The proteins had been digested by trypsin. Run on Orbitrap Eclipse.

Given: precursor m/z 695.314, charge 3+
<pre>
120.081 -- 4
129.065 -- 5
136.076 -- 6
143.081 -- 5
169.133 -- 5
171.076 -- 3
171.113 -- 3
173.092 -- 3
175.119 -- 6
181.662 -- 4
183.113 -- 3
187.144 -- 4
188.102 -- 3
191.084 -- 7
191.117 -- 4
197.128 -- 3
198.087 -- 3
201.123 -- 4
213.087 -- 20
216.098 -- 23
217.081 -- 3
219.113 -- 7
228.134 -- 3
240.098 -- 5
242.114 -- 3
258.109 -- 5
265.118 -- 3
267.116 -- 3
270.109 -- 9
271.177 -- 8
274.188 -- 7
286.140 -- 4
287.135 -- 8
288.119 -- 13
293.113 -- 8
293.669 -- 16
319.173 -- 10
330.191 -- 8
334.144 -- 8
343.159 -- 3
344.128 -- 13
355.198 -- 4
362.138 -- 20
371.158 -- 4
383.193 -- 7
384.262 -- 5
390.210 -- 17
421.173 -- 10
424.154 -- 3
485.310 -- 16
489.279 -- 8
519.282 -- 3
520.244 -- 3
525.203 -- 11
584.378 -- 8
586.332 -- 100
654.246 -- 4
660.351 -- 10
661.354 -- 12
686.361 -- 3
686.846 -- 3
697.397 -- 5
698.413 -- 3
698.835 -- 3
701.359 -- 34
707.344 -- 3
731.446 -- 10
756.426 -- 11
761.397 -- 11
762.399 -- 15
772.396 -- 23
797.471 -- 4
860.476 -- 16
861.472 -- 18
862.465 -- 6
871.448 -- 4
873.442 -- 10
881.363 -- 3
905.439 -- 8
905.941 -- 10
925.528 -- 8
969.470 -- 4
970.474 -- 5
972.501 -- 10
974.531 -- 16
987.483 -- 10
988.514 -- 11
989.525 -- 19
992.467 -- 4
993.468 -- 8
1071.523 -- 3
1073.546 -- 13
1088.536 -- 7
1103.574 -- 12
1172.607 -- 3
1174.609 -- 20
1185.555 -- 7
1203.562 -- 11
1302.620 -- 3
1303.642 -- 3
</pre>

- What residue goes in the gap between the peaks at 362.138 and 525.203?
  A gap of 163.065 fits tyrosine (Y), residue mass 163.063.

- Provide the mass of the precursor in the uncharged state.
  From (m/z − 1.00728) × 3 we get 2082.920 Da.

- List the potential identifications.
  (ac)-TSMYEQVDTNTADPVAGSR
Chance of being right: 99%

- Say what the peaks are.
  - 129.065: AG internal
- 136.076: imm(Y)
- 169.133: PV-CO internal
- 171.113: VA internal
- 173.092: TA internal
- 175.119: y(1)+
- 188.102: TN-CO internal
- 197.128: PV internal
- 198.087: TN-H2O internal
- 213.087: b(2)-H2O+
- 216.098: TN internal
- 217.081: DT internal
- 228.134: QV internal
- 240.098: EQ-H2O internal
- 258.109: EQ internal
- 265.118: YE-CO internal
- 270.109: TAD-H2O internal
- 287.135: NTA internal
- 288.119: TAD internal
- 293.113: YE internal
- 293.669: y(6)++
- 319.173: y(3)+
- 334.144: a(3)+
- 343.159: QVD internal
- 344.128: b(3)-H2O+
- 362.138: b(3)+
- 383.193: ADPV internal
- 390.210: y(4)+
- 421.173: YEQ internal
- 424.154: MYE internal
- 489.279: y(5)+
- 520.244: YEQV internal
- 525.203: b(4)+
- 586.332: y(6)+
- 654.246: b(5)+
- 701.359: y(7)+
- 772.396: y(8)+
- 873.442: y(9)+
- 969.470: y(10)-H2O+
- 970.474: y(10)-H2O+ M+1
- 987.483: y(10)+
- 1088.536: y(11)+
- 1185.555: y(12)-H2O+
- 1203.562: y(12)+
- 1302.620: y(13)+

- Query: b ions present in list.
  b3, b4 and b5.